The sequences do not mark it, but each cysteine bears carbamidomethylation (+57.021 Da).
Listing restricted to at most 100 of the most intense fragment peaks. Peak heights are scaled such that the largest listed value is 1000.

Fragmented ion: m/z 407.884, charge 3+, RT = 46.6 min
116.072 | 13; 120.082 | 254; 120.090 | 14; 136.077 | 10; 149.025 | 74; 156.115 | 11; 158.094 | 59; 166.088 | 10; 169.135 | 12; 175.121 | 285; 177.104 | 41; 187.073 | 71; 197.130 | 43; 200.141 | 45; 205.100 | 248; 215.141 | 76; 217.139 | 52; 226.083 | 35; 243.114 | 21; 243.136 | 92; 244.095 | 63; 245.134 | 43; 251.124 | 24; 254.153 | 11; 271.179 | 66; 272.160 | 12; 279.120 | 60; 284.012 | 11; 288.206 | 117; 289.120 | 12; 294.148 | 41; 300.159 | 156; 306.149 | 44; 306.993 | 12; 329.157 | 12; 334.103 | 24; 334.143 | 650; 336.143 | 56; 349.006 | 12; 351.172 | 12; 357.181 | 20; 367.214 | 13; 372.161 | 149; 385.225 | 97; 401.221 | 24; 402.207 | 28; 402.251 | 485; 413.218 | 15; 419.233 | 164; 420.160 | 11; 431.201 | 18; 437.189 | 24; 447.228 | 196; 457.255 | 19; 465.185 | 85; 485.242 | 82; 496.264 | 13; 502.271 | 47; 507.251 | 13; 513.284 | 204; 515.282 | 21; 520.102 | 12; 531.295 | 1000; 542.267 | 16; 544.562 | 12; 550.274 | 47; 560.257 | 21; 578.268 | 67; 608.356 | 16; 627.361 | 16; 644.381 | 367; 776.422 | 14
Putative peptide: FGQ[Deamidated]IMIENLR
Confidence: almost certain
Modified residues: deamidation on Q3
Backbone bonds with an ion: 8 of 9
From protein: Leucine carboxyl methyltransferase 1 (LCMT1, Q9UIC8)
Residues: 237-246
Species: Homo sapiens
Order taken from the database: F1-G2
Fragment ions:
175.12 → y1+
288.21 → y2+
402.25 → y3+
531.30 → y4+
644.38 → y5+
205.10 → b2+
334.14 → b3+
447.23 → b4+
578.27 → b5+
158.09 → y1-NH3+
271.18 → y2-NH3+
385.23 → y3-NH3+
513.28 → y4-H2O+
560.26 → b5-H2O+
177.10 → a2+
306.15 → a3+
419.23 → a4+
550.27 → a5+
402.21 → parent-NH3+++
187.07 → int(GQ[Deamidated])
215.14 → int(Q[Deamidated]I-CO)
217.14 → int(IM-CO)
226.08 → int(EN-H2O)
243.14 → int(Q[Deamidated]I)
244.10 → int(EN)
245.13 → int(IM)
300.16 → int(GQ[Deamidated]I)
357.18 → int(IEN)
431.20 → int(GQ[Deamidated]IM)
120.08 → Imm-F

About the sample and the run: The sample material stems from Homo sapiens. Digested with trypsin. Fragmentation type: HCD.